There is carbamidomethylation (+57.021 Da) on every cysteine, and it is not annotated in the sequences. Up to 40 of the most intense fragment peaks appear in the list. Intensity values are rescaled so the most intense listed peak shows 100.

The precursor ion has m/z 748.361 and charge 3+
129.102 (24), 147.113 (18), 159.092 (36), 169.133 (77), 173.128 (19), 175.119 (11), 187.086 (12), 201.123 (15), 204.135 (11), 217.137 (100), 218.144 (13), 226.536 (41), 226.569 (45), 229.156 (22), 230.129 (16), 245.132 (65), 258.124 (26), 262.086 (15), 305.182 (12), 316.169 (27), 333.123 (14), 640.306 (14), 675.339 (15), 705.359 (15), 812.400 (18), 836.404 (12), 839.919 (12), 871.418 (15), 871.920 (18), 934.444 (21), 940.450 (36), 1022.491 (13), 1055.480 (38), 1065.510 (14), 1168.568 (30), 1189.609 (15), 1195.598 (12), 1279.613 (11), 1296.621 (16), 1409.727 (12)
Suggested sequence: IMAWANM[Oxidation]LQIDGAHNANASAK (confident, 99%)
Mods: oxidation on M7 | Elemental formula: C95H151N29O30S2 | Calculated monoisotopic mass: 2242.0623 Da | Share of listed intensity explained: 64% | Backbone bonds with an ion: 12 of 20 | Protein match: LuxR family transcriptional regulator (CBS1_07530, A0ABX5QSV3) | Measured neutral mass: 2242.061 Da
Ion assignments:
m/z 217.137: a2
m/z 245.132: b2
m/z 1055.480: y11
m/z 940.450: y10
m/z 159.092: immonium W
m/z 1168.568: y12
m/z 316.169: b3
m/z 258.124: int(AW)
m/z 129.102: y1-H2O
m/z 147.113: y1
m/z 812.400: y8
m/z 871.920: y17++ iso1
m/z 230.129: int(AW-CO)
m/z 1296.621: y13
m/z 705.359: y14++
m/z 675.339: y7
m/z 262.086: int(NM[Oxidation])
m/z 201.123: y2-NH3
m/z 871.418: y17++
m/z 640.306: y13-NH3++
m/z 333.123: int(ANM[Oxidation])
m/z 305.182: y3
m/z 1409.727: y14
m/z 1279.613: y13-NH3

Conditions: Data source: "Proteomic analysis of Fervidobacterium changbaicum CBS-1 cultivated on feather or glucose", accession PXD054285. Organism of origin: Fervidobacterium changbaicum. The sample: strain: CBS-1; genome: CP026721. Cleavage enzyme: trypsin. Spectra from Orbitrap Exploris 480.